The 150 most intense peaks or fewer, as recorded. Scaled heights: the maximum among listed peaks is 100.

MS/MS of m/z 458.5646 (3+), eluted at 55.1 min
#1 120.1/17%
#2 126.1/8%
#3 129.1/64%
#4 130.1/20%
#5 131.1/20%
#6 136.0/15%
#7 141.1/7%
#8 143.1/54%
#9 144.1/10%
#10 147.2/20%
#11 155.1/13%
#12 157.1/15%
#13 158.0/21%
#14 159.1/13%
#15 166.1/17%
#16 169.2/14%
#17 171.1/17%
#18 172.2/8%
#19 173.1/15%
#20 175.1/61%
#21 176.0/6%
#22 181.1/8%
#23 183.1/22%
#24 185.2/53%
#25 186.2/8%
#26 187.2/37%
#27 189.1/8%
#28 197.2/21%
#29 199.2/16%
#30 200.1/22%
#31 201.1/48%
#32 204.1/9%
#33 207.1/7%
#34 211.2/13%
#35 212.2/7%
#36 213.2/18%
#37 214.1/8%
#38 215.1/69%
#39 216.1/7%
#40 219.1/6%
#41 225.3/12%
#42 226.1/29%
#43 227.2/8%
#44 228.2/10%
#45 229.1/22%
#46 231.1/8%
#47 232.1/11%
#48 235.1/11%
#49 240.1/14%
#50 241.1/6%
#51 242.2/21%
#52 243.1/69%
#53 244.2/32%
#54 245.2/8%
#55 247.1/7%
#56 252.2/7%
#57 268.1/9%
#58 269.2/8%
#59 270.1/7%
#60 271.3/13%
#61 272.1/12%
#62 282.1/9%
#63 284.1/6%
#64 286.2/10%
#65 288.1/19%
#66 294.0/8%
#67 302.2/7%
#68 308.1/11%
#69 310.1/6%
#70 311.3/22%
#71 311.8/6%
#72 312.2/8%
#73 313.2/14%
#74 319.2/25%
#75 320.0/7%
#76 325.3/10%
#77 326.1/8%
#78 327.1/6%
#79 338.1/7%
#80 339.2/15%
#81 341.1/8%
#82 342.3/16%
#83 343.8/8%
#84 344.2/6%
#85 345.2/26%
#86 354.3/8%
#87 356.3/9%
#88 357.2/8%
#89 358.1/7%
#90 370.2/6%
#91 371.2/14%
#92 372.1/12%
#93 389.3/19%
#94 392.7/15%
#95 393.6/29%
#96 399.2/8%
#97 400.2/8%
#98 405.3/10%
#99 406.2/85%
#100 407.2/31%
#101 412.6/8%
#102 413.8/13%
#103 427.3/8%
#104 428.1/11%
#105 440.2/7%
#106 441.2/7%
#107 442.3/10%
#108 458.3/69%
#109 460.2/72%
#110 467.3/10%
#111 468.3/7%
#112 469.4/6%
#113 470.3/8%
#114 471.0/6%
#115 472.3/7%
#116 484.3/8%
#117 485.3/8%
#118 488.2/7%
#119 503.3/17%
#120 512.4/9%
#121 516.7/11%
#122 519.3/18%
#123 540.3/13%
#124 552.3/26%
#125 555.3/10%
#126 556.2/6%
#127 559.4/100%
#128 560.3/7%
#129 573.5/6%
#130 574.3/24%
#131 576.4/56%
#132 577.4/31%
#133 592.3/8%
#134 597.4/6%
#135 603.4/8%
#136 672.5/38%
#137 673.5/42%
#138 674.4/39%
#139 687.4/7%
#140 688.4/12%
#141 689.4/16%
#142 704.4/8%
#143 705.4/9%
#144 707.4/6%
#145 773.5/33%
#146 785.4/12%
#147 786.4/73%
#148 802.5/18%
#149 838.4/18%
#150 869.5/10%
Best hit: VLEVM[Oxidation]PHFTER
How sure: 99%
PTMs: oxidation on M5
Chemical formula: C61H96N16O18S
Theoretical neutral mass: 1372.6809 Da
Precursor error: -6.5 ppm
Matched intensity: 13%
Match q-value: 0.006
Protein's organism: Prymnesium parvum
Observed mass: 1372.672 Da
Ion assignments:
120.1 imm. F
175.1 y1
185.2 a2
213.2 b2
342.3 b3
345.2 y5++ or y8+++
405.3 y3
441.2 b4
467.3 y7++
485.3 b8++
516.7 y8++
552.3 y4
689.4 y5
786.4 y6

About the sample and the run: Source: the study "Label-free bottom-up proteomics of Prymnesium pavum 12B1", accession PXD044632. The sample was taken from Prymnesium parvum. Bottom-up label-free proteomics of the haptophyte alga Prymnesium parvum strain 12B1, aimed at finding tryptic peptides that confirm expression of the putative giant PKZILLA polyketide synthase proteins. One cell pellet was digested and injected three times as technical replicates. The sample: strain: 12B1; material: lyophilized cell pellet; extract: tryptic peptides (urea/SDS lysate). Enzyme: trypsin. Measured on Orbitrap Fusion (HCD). Expect fragment mass errors of up to 0.5 m/z.